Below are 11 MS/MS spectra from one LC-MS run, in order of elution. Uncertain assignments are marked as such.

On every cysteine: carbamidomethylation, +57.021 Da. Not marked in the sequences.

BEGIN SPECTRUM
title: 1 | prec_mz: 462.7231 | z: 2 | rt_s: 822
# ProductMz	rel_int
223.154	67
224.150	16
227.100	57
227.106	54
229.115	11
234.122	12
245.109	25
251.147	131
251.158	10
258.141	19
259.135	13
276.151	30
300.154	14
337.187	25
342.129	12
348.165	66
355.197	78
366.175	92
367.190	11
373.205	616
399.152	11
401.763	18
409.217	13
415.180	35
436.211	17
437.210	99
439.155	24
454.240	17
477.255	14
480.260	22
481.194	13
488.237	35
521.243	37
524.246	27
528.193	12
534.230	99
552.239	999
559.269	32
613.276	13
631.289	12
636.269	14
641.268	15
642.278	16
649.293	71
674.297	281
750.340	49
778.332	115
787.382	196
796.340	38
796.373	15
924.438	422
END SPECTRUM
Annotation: y2 +EK at 276.151 | y3 +P at 373.205 | y4 +D at 488.237 | y5 +A at 559.269 | y6 +D at 674.297 | y7 +L at 787.382 | b2 +HL at 251.147 | b3 +D at 366.175 | b4 +A at 437.210 | b5 +D at 552.239 | b6 +P at 649.293 | b7 +E at 778.332 | y2-H2O at 258.141 | y3-H2O at 355.197 | b3-H2O at 348.165 | b5-H2O at 534.230 | b6-H2O at 631.289 | a2 at 223.154 | a4 at 409.217 | a5 at 524.246 | a7 at 750.340 | prec at 924.438 | internal-PE at 227.100 | internal-LD at 229.115 | internal-LDA at 300.154 | internal-DPE at 342.129 | internal-LDAD at 415.180
Candidates, best first:
#1 HLDADPEK 99%

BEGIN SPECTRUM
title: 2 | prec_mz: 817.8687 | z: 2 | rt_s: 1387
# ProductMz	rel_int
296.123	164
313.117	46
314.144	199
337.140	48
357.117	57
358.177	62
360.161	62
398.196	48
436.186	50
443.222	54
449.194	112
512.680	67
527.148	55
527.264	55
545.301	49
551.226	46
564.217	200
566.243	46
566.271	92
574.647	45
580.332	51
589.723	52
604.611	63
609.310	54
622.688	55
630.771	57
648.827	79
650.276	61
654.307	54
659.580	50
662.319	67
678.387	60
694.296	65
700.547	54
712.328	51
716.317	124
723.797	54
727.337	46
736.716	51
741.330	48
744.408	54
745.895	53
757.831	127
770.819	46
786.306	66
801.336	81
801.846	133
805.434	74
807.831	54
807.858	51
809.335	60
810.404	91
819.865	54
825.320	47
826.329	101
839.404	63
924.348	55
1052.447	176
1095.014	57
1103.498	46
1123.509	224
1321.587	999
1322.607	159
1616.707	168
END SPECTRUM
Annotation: y3 +NCR at 449.194 | y4 +D at 564.217 | y6 +NF at 825.320 | y8 +QV at 1052.447 | y9 +A at 1123.509 | y11 +PT at 1321.587 | b3 +NAQ at 314.144 | b8 at 810.404 | y12-H2O 2+ at 716.317 | b6-NH3 at 566.243
Candidates, best first:
#1 NAQPTAQVNFDNCR 85%

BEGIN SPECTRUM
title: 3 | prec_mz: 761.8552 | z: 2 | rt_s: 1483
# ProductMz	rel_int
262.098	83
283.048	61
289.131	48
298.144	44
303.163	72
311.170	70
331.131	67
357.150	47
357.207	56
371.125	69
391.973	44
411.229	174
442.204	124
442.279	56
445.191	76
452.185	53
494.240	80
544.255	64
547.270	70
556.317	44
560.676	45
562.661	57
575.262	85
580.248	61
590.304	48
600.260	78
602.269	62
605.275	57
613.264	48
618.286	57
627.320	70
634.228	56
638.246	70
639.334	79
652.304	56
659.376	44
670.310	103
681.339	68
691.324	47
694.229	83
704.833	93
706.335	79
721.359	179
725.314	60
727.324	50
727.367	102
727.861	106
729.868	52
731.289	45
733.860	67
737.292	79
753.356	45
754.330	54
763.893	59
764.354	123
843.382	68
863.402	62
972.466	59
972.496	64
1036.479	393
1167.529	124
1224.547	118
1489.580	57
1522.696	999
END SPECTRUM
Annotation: y4 at 494.240 | y7 +GGL at 721.359 | y11 at 1036.479 | y12 +M at 1167.529 | y13 +G at 1224.547 | y15 2+ +AL at 704.833 | b7 at 544.255 | y5-NH3 at 590.304 | y12-H2O 2+ at 575.262 | prec-NH3 2+ at 753.356
Candidates, best first:
#1 GGALGMGGNSGGLM[Oxidation]TAR 90%

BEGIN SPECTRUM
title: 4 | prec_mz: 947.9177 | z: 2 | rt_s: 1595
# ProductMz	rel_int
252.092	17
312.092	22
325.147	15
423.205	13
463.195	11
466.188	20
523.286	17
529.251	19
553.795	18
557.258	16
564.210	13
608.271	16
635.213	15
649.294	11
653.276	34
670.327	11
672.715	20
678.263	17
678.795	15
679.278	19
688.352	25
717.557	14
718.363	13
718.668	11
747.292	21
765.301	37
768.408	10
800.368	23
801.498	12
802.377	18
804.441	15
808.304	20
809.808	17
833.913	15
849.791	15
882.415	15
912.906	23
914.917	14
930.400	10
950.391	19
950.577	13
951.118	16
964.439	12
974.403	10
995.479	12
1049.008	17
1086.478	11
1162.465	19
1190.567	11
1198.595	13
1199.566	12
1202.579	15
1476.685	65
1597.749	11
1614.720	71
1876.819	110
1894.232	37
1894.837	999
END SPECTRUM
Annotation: y4 at 466.188 | y6 +PD at 678.263 | y7 +S at 765.301 | y10 +IAH at 1086.478 | y14 at 1476.685 | b6 at 653.276 | b16 at 1614.720 | y7-H2O at 747.292 | b12-H2O at 1199.566 | prec at 1894.837
Candidates, best first:
#1 ETGMPHGVIAHSPDGQFD 85%

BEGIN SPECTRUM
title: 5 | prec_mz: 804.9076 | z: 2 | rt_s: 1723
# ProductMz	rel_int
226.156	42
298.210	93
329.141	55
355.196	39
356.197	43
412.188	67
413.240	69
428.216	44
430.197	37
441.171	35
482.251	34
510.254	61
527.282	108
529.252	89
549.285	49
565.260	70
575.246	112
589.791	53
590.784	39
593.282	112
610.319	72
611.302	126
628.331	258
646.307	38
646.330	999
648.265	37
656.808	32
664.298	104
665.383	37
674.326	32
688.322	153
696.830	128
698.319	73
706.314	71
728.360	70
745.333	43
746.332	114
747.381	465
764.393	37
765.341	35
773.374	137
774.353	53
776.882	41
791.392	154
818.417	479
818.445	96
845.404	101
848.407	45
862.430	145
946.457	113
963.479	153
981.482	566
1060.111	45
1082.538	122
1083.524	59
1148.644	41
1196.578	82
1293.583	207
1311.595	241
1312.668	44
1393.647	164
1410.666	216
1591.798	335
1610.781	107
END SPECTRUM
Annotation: y4 at 549.285 | y5 +P at 646.330 | y6 +T at 747.381 | y7 +A at 818.417 | y8 +Y at 981.482 | y9 +T at 1082.538 | y10 +N at 1196.578 | y11 +D at 1311.595 | y12 +V at 1410.666 | b3 +VVV at 298.210 | b4 +D at 413.240 | b5 +N at 527.282 | b6 +T at 628.331 | b7 +Y at 791.392 | b8 +A at 862.430 | b9 +T at 963.479 | y10-H2O 2+ at 589.791 | y11-H2O at 1293.583 | y12-NH3 at 1393.647 | y12-H2O 2+ at 696.830 | b5-NH3 at 510.254 | b6-H2O at 610.319 | b6-NH3 at 611.302 | b7-H2O at 773.374 | b8-NH3 at 845.404 | b9-NH3 at 946.457 | internal-VVDN at 428.216
Candidates, best first:
#1 VVVDNTYATPCLTR 99%

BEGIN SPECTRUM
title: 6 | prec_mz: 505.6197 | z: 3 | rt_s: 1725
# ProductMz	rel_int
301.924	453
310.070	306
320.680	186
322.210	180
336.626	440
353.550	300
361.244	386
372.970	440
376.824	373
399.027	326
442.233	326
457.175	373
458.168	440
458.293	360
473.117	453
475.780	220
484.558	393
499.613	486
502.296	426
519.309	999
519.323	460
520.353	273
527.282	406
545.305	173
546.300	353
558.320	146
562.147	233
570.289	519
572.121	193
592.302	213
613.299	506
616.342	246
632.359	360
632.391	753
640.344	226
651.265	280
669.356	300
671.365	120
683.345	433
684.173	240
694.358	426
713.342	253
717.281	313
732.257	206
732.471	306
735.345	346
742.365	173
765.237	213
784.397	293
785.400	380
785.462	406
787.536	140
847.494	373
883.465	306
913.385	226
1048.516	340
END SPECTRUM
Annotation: y3 +TIK at 361.244 | y5 +TG at 519.309 | y6 +I at 632.391 | b5 at 570.289 | b6 +V at 669.356 | b7 +D at 784.397 | b8 +V at 883.465 | b8 2+ at 442.233 | y5-NH3 at 502.296 | prec-H2O 3+ at 499.613
Candidates, best first:
#1 TQRPSVDVITGTIK 70%

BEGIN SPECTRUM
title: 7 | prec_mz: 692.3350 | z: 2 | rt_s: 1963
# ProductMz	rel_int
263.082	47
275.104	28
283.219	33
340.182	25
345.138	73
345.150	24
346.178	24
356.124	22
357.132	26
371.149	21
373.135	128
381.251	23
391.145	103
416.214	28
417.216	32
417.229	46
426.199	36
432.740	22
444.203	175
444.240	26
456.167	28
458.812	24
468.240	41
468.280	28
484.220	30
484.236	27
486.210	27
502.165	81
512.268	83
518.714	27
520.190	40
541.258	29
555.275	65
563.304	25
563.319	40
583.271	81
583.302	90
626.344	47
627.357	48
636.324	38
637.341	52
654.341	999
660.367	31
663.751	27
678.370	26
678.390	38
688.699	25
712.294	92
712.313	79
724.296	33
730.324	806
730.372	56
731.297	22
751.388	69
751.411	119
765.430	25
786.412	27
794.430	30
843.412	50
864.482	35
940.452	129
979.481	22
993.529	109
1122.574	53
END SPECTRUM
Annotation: y2 +DE at 263.082 | y3 +Q at 391.145 | y4 +E at 520.190 | y6 +PL at 730.324 | y7 +L at 843.412 | y8 +P at 940.452 | b5 at 444.203 | b6 +P at 541.258 | b7 +L at 654.341 | b8 +P at 751.388 | b9 +L at 864.482 | b10 +E at 993.529 | y3-H2O at 373.135 | y6-H2O at 712.313 | b5-H2O at 426.199 | b7-H2O at 636.324 | a5 at 416.214 | a7 at 626.344 | internal-EPL at 340.182 | internal-ASGE at 345.138 | internal-PLEQ at 468.240 | internal-PLEQD at 583.271
Candidates, best first:
#1 VASGEPLPLEQDE 99%

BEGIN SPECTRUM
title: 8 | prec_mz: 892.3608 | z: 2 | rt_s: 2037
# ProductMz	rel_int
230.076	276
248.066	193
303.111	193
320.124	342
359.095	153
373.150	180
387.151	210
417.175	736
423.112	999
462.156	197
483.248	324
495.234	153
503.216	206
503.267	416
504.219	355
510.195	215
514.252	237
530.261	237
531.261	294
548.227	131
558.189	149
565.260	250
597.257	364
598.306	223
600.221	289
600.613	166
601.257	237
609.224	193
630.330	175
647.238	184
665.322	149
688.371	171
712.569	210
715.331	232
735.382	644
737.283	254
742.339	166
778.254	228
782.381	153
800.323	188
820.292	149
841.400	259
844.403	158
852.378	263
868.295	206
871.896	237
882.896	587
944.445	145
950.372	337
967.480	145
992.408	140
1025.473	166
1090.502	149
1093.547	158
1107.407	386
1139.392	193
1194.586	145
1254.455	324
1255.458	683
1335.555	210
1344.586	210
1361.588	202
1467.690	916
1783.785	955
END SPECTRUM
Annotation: y3 +CDE at 423.112 | y5 +SV at 609.224 | y6 +Q at 737.283 | y7 +M at 868.295 | y11 at 1254.455 | b3 +STM at 320.124 | b4 +P at 417.175 | b5 +I at 530.261 | b13 at 1361.588 | y10-H2O at 1139.392 | b13-NH3 at 1344.586
Candidates, best first:
#1 STMPIPSDSMQSVCDE 70%

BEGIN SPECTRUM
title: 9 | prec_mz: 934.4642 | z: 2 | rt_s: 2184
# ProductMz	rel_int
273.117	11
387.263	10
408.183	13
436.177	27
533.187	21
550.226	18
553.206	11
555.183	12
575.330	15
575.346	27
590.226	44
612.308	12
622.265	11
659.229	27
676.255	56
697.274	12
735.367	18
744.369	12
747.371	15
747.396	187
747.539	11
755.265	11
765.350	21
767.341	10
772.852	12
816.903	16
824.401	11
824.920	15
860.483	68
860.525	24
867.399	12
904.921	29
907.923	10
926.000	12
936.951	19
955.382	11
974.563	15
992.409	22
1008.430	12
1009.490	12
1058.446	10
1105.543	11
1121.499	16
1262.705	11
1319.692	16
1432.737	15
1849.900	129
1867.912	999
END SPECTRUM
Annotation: y5 at 575.346 | y7 +GD at 747.396 | y8 +L at 860.483 | y14 at 1432.737 | b4 at 436.177 | b5 +N at 550.226 | b10 at 1008.430 | b6-NH3 at 590.226 | b7-H2O at 676.255 | a4 at 408.183 | prec at 1867.912 | internal-GNT at 273.117
Candidates, best first:
#1 YGNTNGSNSLLGDTSLVR 90%

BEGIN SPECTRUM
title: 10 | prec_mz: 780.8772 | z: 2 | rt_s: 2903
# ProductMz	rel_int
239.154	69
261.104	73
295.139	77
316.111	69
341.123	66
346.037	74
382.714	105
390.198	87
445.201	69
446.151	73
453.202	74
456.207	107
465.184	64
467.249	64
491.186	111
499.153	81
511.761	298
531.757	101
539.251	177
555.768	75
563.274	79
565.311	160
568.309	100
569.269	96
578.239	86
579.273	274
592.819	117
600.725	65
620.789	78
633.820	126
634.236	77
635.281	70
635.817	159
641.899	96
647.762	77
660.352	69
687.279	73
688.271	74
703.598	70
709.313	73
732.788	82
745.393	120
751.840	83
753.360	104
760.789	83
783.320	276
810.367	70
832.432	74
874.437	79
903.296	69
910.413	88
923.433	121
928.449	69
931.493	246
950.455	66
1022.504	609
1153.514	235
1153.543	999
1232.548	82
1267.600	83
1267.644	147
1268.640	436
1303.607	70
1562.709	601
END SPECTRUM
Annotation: y4 at 539.251 | b6 at 565.311 | b9 +PTC at 923.433 | b10 +V at 1022.504 | b10 2+ at 511.761 | b11 +M at 1153.543 | b12 2+ +L at 633.820 | y3-H2O at 390.198 | b8-H2O at 745.393
Candidates, best first:
#1 LGIHGSPTCVMLFE 80%

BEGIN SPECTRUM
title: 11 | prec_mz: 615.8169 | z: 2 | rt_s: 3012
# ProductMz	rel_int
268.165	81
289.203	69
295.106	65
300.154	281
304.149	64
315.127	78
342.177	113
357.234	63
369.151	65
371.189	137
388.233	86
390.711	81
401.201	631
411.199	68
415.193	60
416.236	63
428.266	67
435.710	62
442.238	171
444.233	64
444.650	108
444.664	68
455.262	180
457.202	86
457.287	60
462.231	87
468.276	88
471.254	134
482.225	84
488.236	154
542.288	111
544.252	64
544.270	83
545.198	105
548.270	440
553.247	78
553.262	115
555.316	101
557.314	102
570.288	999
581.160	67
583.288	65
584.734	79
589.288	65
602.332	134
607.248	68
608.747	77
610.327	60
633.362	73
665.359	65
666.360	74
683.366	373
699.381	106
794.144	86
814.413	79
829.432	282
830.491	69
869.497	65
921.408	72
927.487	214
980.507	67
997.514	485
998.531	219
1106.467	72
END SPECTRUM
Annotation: y3 +AVD at 304.149 | y4 +P at 401.201 | y5 +F at 548.270 | b3 +DIA at 300.154 | b4 +A at 371.189 | b6 +QA at 570.288 | b7 +I at 683.366 | b9 +FP at 927.487 | b10 +A at 998.531 | b5-NH3 at 482.225 | b6-NH3 at 553.262 | b7-H2O at 665.359 | b10-H2O at 980.507 | a6 at 542.288 | internal-PAV at 268.165 | internal-AAQA at 342.177
Candidates, best first:
#1 DIAAQAIFPAVD 99%

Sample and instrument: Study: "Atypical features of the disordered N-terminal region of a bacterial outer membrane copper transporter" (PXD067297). The specimen is from Caulobacter vibrioides NA1000. Sample conditions: strain: NA1000; medium: PYE. Proteins were cut into peptides with trypsin. The data come from timsTOF Pro.